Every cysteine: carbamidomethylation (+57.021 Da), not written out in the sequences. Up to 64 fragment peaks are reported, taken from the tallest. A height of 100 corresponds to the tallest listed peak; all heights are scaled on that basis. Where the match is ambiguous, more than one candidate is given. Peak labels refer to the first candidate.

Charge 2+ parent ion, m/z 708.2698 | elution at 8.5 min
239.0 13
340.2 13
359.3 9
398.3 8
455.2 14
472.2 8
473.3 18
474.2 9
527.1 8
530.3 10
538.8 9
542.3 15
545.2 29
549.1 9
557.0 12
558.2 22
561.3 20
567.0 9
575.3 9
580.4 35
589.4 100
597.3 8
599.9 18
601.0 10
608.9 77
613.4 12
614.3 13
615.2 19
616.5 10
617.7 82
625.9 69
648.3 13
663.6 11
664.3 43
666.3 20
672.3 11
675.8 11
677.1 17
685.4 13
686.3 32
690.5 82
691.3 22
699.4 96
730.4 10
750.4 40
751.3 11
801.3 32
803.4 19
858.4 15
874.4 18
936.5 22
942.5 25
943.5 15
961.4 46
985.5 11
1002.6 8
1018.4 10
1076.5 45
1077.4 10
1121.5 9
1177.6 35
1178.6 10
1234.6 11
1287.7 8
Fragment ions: y2 +GY = 239.0; y3 +T = 340.2; y4 +D = 455.2; y5 +C = 615.2; y6 +D = 730.4; y7 +Q = 858.4; y8 +C = 1018.4; b4 = 398.3; b5 +C = 558.2; b6 +Q = 686.3; b7 +D = 801.3; b8 +C = 961.4; b9 +D = 1076.5; b10 +T = 1177.6; b10++ = 589.4; b11 +G = 1234.6; b11++ = 617.7; y5-H2O = 597.3; b8-H2O++ = 472.2; a5 = 530.3; precursor-H2O++ = 699.4; b9 iso1 = 1077.4; b10 iso1 = 1178.6
Candidate: RGPSCQDCDTGY - 99%
Calculated mass: 1414.5242 Da | Intensity explained: 44% | Bonds covered: 8 of 11 | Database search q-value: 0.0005 | Source protein: Basement membrane-specific heparan sulfate proteoglycan core protein (HSPG2, P98160) | Residues the ladder does not order: R1-S4

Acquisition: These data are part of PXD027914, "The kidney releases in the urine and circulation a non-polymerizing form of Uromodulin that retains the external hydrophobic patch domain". Sample origin: Homo sapiens. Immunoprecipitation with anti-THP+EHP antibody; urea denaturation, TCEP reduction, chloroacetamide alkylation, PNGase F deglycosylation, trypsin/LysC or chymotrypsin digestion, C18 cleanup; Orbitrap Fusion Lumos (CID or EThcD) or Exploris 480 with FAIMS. Protein cleavage by chymotrypsin. The spectra were recorded with CID fragmentation. Fragment tolerance: 0.5 m/z.